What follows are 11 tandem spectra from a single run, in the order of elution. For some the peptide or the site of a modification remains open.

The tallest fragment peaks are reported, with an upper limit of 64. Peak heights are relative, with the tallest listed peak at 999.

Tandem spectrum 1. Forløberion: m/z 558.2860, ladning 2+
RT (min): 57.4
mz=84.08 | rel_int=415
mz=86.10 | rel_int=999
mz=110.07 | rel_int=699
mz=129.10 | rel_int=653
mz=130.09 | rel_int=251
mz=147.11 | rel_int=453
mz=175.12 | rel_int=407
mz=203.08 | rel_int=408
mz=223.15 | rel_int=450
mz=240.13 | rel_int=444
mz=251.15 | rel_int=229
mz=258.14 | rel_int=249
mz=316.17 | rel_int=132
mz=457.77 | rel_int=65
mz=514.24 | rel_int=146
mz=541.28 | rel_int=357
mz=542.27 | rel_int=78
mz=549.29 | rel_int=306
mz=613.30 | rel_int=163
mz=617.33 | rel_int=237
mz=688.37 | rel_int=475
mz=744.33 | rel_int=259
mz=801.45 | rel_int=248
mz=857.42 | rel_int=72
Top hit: GTVLMVSHDR picked at isotope +1
Reliability: high, 99%
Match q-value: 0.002; Species: Pseudomonas putida
Marked peaks: 86.10 = immonium L/I | 110.07 = immonium H | 175.12 = y(1) | 240.13 = b(3)-H2O | 258.14 = b(3) | 514.24 = y(4) | 613.30 = y(5) | 688.37 = b(7) | 857.42 = y(7)

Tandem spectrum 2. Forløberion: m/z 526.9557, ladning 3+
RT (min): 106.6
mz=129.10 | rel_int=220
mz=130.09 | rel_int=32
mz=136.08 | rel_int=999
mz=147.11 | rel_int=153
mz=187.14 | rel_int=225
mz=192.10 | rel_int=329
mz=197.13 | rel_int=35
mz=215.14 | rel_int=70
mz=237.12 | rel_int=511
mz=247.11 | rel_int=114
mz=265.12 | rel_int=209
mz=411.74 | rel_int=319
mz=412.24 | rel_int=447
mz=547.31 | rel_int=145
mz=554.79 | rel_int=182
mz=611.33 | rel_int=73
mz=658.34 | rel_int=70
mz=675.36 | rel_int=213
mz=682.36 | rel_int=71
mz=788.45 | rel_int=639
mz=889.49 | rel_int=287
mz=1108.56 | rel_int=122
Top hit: LTAAIGGADKIEAYGK picked at isotope +1
Reliability: fairly high, 90%
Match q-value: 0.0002; Species: Pseudomonas putida
Marked peaks: 129.10 = y(1)-H2O | 130.09 = y(1)-NH3 | 136.08 = immonium Y | 147.11 = y(1) | 187.14 = a(2) | 197.13 = b(2)-H2O | 215.14 = b(2) | 554.79 = y(11)++ | 611.33 = y(12)++ | 682.36 = y(14)++ | 1108.56 = y(11)

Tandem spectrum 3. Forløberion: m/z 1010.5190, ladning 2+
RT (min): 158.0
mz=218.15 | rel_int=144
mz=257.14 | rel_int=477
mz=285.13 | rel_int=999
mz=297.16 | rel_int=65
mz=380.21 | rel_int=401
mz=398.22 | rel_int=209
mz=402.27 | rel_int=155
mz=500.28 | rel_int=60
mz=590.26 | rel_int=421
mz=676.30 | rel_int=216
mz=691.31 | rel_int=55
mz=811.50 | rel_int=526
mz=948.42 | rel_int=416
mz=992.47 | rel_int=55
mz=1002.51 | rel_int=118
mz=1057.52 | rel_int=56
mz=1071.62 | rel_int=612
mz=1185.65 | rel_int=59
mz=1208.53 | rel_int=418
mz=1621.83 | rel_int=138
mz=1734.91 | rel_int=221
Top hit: HFLYDSANPYPQAIALAK picked at isotope +1
Reliability: fairly high, 90%
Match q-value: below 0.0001; Species: Pseudomonas putida
Marked peaks: 218.15 = y(2) | 257.14 = a(2) | 285.13 = b(2) | 297.16 = PQA internal | 380.21 = b(3)-H2O | 398.22 = b(3) | 402.27 = y(4) | 676.30 = b(5) | 811.50 = y(8) | 948.42 = b(8) | 1071.62 = y(10) | 1185.65 = y(11) | 1208.53 = b(10) | 1621.83 = y(15) | 1734.91 = y(16)

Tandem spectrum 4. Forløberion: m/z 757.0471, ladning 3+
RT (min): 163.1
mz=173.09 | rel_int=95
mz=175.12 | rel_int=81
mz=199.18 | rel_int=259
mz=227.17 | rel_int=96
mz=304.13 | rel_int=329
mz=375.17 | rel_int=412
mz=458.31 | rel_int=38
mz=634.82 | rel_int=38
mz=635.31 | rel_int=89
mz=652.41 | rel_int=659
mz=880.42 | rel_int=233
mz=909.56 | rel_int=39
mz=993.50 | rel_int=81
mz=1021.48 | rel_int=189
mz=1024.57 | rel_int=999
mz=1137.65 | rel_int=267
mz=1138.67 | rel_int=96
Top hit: ILEAGLHIC[+57.0215]HMLGYEDLQR picked at isotope +1
Reliability: low, 60%
Marked peaks: 175.12 = y(1) | 199.18 = a(2) | 227.17 = b(2) | 880.42 = y(7) | 993.50 = y(8) | 1021.48 = y(17)++

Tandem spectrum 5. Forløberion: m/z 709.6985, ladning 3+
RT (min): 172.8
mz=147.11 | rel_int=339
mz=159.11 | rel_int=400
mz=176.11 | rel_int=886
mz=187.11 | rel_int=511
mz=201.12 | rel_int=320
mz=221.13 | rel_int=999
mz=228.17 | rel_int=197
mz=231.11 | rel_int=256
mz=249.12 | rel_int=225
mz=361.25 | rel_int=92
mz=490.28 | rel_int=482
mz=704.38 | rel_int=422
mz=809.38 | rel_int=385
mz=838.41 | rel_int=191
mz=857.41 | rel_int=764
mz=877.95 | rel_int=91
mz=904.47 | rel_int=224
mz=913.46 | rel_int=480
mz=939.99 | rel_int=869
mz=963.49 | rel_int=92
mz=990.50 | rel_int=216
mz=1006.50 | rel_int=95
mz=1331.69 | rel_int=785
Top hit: FTAEDVKEIDFKDLN[+0.9840]TLK
Reliability: fairly high, 85%
Mass error: -2.2 ppm; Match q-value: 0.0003; Species: Pseudomonas putida
Marked peaks: 147.11 = y(1) | 221.13 = a(2) | 228.17 = VK internal | 231.11 = b(2)-H2O | 249.12 = b(2) | 361.25 = y(3) | 490.28 = y(8)++ | 704.38 = y(6) | 904.47 = y(15)++ | 939.99 = y(16)++ | 990.50 = y(17)++

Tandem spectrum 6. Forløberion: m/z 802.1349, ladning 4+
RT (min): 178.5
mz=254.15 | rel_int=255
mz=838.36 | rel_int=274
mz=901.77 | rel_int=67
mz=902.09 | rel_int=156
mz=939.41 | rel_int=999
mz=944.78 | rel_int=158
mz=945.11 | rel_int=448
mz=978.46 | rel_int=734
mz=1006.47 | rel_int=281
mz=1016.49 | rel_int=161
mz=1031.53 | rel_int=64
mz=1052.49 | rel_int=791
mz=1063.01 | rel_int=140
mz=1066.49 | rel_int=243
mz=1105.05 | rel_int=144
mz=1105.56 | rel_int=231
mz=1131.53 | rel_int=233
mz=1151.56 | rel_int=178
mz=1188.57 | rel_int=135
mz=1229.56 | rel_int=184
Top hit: GTLTEDNVLHISEGSTALHYGQQC[+57.0215]FEGLK picked at isotope +1
Reliability: medium, 80%
Close rivals: GTLTEDN[+0.9840]VLHISEGSTALHYGQQC[+57.0215]FEGLK (very low, 10%)
The 1 Da shift has two readings: isotope or deamidation.
Species: Pseudomonas putida
Marked peaks (first sequence): 254.15 = b(3)-H2O | 901.77 = y(24)+++ | 944.78 = y(25)+++ | 978.46 = y(26)+++ | 1006.47 = y(18)++ | 1063.01 = y(19)++ | 1066.49 = y(9) | 1131.53 = y(20)++ | 1229.56 = y(10)

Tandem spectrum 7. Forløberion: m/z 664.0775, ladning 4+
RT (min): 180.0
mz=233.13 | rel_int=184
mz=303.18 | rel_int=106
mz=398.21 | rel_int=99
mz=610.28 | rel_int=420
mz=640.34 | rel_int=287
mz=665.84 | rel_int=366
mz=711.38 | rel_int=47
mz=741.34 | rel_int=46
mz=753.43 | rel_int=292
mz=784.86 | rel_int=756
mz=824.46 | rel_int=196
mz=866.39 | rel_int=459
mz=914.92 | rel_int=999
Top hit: FHIIELAPYSEEETREYLEQR picked at isotope +1
Reliability: fairly high, 90%
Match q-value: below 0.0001; Species: Pseudomonas putida
Marked peaks: 303.18 = y(2) | 398.21 = b(3) | 610.28 = y(14)+++ | 640.34 = b(5) | 741.34 = y(11)++ | 753.43 = b(6) | 784.86 = y(12)++ | 824.46 = b(7) | 866.39 = y(13)++ | 914.92 = y(14)++

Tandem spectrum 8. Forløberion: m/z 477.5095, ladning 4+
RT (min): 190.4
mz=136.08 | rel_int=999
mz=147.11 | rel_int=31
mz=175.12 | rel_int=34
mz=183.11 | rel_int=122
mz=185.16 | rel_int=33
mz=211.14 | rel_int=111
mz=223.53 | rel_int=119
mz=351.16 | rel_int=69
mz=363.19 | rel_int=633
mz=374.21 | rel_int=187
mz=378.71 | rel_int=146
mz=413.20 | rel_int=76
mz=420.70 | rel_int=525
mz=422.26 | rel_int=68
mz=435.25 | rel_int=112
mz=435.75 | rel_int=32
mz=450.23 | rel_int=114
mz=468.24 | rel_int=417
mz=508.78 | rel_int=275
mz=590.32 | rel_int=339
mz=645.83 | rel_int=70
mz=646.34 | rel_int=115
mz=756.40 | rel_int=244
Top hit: EGLSVLQYFISTHGARK picked at isotope +1
Reliability: fairly high, 90%
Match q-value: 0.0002; Species: Pseudomonas putida
Marked peaks: 136.08 = immonium Y | 147.11 = y(1) | 378.71 = y(7)++ | 435.25 = y(8)++ | 468.24 = b(5)-H2O | 508.78 = y(9)++ | 590.32 = y(10)++ | 645.83 = y(11)-NH3++ | 646.34 = y(11)-NH3++ isotope | 756.40 = y(7)

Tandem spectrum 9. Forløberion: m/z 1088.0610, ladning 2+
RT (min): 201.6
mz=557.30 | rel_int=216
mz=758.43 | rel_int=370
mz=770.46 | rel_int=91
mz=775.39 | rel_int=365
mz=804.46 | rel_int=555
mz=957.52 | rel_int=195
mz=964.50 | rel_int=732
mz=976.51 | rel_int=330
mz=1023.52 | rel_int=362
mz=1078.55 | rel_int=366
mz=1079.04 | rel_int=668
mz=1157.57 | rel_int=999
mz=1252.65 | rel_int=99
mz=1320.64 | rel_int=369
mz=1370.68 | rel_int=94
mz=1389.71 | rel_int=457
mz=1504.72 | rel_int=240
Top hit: LALQMIDHYLGDTLRETGK picked at isotope +1
Reliability: low, 45%
Close rivals: IALQMIDHYLGDTLRETGK picked at isotope +1 (low, 45%)
The I/L forms fit the peaks equally well.
Marked peaks (first sequence): 804.46 = y(7) | 976.51 = y(9) | 1078.55 = parent-H2O++ | 1252.65 = y(11) | 1370.68 = b(12) | 1389.71 = y(12) | 1504.72 = y(13)

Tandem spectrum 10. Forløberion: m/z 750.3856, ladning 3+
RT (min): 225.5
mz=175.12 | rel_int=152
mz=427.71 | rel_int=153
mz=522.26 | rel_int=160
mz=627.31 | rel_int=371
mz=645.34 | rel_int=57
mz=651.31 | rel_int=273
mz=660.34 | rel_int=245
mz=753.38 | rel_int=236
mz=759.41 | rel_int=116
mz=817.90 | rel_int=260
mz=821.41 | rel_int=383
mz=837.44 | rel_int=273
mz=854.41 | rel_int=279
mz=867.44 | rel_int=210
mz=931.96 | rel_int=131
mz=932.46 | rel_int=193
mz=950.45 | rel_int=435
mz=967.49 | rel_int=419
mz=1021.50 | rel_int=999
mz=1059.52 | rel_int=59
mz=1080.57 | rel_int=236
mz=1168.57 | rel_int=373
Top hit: KGPSGGANQGLLFAEAVEAFER picked at isotope +1
Reliability: fairly high, 90%
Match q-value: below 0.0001; Species: Pseudomonas putida
Marked peaks: 175.12 = y(1) | 427.71 = b(10)++ | 522.26 = y(4) | 651.31 = y(5) | 821.41 = y(7) | 854.41 = b(10) | 950.45 = y(8) | 967.49 = b(11) | 1021.50 = y(9) | 1080.57 = b(12) | 1168.57 = y(10)

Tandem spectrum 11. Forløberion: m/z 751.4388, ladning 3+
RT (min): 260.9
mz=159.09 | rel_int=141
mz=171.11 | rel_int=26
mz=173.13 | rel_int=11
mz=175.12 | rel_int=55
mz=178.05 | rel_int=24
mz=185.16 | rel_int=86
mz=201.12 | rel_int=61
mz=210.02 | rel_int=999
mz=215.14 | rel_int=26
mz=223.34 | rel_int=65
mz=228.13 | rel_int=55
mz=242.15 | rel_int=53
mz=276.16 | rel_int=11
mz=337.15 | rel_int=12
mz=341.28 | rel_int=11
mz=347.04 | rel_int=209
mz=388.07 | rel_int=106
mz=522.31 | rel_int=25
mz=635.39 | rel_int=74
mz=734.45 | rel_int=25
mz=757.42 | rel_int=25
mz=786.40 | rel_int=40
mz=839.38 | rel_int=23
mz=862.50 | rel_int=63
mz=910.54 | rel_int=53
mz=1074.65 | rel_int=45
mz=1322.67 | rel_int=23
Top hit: ALLAHLITLGAWEQVLVFTR picked at isotope +1
Reliability: fairly high, 90%
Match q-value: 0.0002; Species: Pseudomonas putida
Marked peaks: 159.09 = immonium W | 175.12 = y(1) | 522.31 = y(4) | 635.39 = y(5) | 734.45 = y(6) | 862.50 = y(7) | 1074.65 = b(11)

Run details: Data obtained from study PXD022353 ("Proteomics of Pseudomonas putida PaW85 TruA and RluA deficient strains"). The biological material was derived from Pseudomonas putida KT2440. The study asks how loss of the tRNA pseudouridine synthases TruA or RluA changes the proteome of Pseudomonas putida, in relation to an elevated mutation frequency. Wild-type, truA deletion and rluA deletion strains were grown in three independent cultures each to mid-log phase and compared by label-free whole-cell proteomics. Sample conditions: strain: PaW85 (KT2440 isogenic); material: whole cells; genotype: rluA deletion; medium: M9 glucose + casamino acids; time: mid-log phase. The peptides come from proteins digested with trypsin. Instrument = LTQ Orbitrap XL.